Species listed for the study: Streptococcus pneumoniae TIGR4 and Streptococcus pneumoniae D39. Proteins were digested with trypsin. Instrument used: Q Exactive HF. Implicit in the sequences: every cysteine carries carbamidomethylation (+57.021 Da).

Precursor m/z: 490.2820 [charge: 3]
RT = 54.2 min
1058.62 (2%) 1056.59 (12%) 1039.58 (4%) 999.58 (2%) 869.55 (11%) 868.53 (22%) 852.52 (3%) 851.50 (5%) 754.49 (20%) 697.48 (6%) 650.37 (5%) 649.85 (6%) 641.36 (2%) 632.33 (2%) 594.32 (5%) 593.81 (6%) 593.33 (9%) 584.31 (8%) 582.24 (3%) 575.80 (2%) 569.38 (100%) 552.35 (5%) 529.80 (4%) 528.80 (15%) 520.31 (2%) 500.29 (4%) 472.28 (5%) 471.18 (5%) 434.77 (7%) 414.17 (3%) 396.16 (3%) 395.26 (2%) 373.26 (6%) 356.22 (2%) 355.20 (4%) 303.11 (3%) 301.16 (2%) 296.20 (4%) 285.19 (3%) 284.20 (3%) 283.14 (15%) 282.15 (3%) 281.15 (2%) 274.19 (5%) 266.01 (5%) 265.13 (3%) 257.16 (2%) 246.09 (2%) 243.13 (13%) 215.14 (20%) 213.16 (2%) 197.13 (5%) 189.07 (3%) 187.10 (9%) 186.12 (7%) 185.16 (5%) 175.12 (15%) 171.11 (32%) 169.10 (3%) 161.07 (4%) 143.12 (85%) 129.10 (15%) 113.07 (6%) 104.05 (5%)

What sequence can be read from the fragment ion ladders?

Precursor m/z = 490.2820, charge = 3+, neutral mass = 1467.824 Da.

y series read C-terminus first; origin at water plus a proton (19.018):
y1 175.12: +156.10 = R
y2 274.19: +99.07 = V
y3 373.26: +99.07 = V
y5 569.38: +196.12 = a gap that may be P + V (this step gives no order)
y6 697.48: +128.10 = K
y7 754.49: +57.01 = G
y8 868.53: +114.04 = N
y9 999.58: +131.05 = M
y10 1056.59: +57.01 = G
From the end of the y ladder to the whole peptide (MH+): 412.24 = residues left unassigned

Beginning at a proton (1.007), read the b ions from the N-terminus:
b2 171.11: +170.10 = a gap that may be A + V, or G + L/I (this step gives no order)
b3 284.20: +113.09 = L/I

Across the two ladders, b 284.20 to the complement of y 1056.59: 129.05 = E

Result: <gap 170.10>LEGMNGK<gap 196.12>VVR, incomplete where a mass is shown. L is written for L/I.

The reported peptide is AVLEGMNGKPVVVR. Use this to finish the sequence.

170.10 Da is AV, whose residues add up to 170.106.
196.12 Da is PV, whose residues add up to 196.121.
The peptide's calculated mass is 1467.823 Da.

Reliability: confident, 99%
Peaks accounted for:
  175.12 y1
  274.19 y2
  373.26 y3
  569.38 y5
  285.19 y5(2+)
  697.48 y6
  754.49 y7
  868.53 y8
  434.77 y8(2+)
  999.58 y9
  500.29 y9(2+)
  1056.59 y10
  528.80 y10(2+)
  593.33 y11(2+)
  649.85 y12(2+)
  171.11 b2
  284.20 b3
  257.16 y2-NH3
  552.35 y5-NH3
  851.50 y8-NH3
  1039.58 y10-NH3
  584.31 y11-H2O(2+)
  641.36 y12-NH3(2+)
  143.12 a2
  161.07 GM-CO internal
  185.16 VL-CO internal
  186.12 GK internal
  189.07 GM internal
  197.13 PV internal
  213.16 VL internal
  215.14 LE-CO internal
  243.13 LE internal
  246.09 MN internal
  296.20 PVV internal
  303.11 GMN internal
  395.26 PVVV internal
  104.05 Imm-M